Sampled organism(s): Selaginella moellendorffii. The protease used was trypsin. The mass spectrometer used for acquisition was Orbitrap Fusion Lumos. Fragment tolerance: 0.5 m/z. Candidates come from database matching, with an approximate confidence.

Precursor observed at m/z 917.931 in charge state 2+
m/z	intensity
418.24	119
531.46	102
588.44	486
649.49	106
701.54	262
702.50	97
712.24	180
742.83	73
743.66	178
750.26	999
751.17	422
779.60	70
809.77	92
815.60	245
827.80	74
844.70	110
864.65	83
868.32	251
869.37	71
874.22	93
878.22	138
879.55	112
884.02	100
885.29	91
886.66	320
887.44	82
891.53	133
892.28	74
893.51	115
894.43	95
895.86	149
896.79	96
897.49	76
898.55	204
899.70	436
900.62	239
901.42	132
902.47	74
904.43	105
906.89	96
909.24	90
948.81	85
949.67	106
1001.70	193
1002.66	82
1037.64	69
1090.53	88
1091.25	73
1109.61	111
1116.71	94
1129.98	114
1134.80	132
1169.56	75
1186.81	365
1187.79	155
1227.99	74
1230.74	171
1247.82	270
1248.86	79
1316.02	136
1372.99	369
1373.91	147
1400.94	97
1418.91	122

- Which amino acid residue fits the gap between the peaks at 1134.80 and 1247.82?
  The step is 113.02; leucine or isoleucine (L/I) has residue mass 113.08 and matches it.

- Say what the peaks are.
  418.24  y3
531.46  y4
588.44  y5
701.54  y6
815.60  y7
886.66  y8
1001.70  y9
1129.98  y10
1186.81  y11
1316.02  y12
1372.99  y13
743.66  y14^2
649.49  b6
949.67  b9
1134.80  b11
1247.82  b12
1169.56  y11-NH3
827.80  y16-H2O^2
1116.71  b11-H2O
1230.74  b12-NH3
1400.94  b14-NH3
909.24  parent-H2O^2
702.50  y6 M+1
1187.79  y11 M+1
1248.86  b12 M+1
1373.91  y13 M+1

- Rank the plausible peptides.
  YDALGEGQDANIGIENR (99%)

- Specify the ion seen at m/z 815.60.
  The ion y7 gives the peak at m/z 815.60; it corresponds to the last 7 residues (NIGIENR), charge 1+.

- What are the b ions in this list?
  b6, b9, b11 and b12.

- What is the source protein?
  Nop domain-containing protein (SELMODRAFT_121625, D8SPH1), residues 370 to 386; number of other genes with the same peptide: 1.

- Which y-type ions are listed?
  y3, y4, y5, y6, y7, y8, y9, y10, y11, y12, y13 and y14.